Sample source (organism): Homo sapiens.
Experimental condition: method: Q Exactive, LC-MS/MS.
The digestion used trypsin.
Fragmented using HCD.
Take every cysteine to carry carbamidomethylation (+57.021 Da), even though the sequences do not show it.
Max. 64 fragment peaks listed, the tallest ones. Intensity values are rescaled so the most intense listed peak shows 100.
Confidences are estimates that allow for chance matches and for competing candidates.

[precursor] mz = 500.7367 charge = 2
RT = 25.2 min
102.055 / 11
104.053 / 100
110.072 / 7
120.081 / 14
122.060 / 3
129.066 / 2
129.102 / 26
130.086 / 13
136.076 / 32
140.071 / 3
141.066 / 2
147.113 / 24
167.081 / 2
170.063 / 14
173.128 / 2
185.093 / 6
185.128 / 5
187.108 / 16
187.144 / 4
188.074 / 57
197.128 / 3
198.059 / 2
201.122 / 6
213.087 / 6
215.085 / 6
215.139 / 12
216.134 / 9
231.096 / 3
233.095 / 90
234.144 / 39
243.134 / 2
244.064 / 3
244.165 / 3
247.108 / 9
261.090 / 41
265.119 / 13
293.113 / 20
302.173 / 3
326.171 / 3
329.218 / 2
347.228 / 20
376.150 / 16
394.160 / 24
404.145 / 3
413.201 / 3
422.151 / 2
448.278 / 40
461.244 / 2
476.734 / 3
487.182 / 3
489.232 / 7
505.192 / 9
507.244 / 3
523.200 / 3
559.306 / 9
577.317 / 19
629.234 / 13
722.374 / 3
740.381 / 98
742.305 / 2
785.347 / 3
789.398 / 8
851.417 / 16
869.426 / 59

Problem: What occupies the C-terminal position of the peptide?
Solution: K = lysine.

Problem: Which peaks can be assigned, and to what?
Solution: {"imm E": 102.055, "imm M": 104.053, "y1-H2O+": 129.102, "y1-NH3+": 130.086, "imm Y": 136.076, "y1+": 147.113, "internal-LS-CO": 173.128, "internal-TL-CO": 187.144, "internal-TL-H2O": 197.128, "internal-LS": 201.122, "internal-ET-H2O": 213.087, "internal-TL": 215.139, "y2-H2O+": 216.134, "internal-ET": 231.096, "a2+": 233.095, "y2+": 234.144, "b2+": 261.090, "internal-EY-CO": 265.119, "internal-EY": 293.113, "internal-TLS": 302.173, "y3-H2O+": 329.218, "y3+": 347.228, "internal-YET-H2O": 376.150, "internal-YET": 394.160, "y4+": 448.278, "internal-YETL": 507.244, "internal-EYET": 523.200, "y5-H2O+": 559.306, "y5+": 577.317, "y6-H2O+": 722.374, "y6+": 740.381, "y7-H2O+": 851.417, "y7+": 869.426}

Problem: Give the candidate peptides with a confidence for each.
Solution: MEYETLSK [almost certain]

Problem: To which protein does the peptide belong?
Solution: Golgin subfamily B member 1 (GOLGB1, Q14789), residues 1733 to 1740.